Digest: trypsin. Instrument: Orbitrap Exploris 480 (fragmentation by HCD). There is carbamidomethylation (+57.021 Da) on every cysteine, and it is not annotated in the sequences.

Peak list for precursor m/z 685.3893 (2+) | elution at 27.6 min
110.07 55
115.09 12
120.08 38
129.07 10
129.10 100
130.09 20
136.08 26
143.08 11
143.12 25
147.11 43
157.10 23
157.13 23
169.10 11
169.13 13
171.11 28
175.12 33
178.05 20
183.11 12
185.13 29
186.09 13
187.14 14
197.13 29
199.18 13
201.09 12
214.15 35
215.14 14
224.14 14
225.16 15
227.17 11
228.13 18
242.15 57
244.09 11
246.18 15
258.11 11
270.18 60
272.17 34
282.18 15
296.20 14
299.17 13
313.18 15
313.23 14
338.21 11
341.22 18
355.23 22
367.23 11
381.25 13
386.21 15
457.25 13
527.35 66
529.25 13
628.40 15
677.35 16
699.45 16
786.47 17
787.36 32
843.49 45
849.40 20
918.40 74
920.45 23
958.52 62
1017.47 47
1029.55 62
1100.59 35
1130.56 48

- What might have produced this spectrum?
  #1 VGLAADGSATPALVK (very strong)

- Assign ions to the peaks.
  129.10 a2, 130.09 y1-NH3, 147.11 y1, 157.10 b2, 244.09 internal ADG, 246.18 y2, 258.11 internal AAD, 270.18 b3, 282.18 internal PAL, 313.18 internal GLAA, 341.22 b4, 381.25 internal PALV, 527.35 y5, 628.40 y6, 786.47 y8, 843.49 y9, 958.52 y10, 1029.55 y11, 1100.59 y12
Likely interfering peptide: QLLVMTNADNPR/2 at m/z 686.36, with 175.12 y1, 242.15 b2, 272.17 y2, 355.23 b3, 386.21 y3, 918.40 y8, 1017.47 y9, 1130.56 y10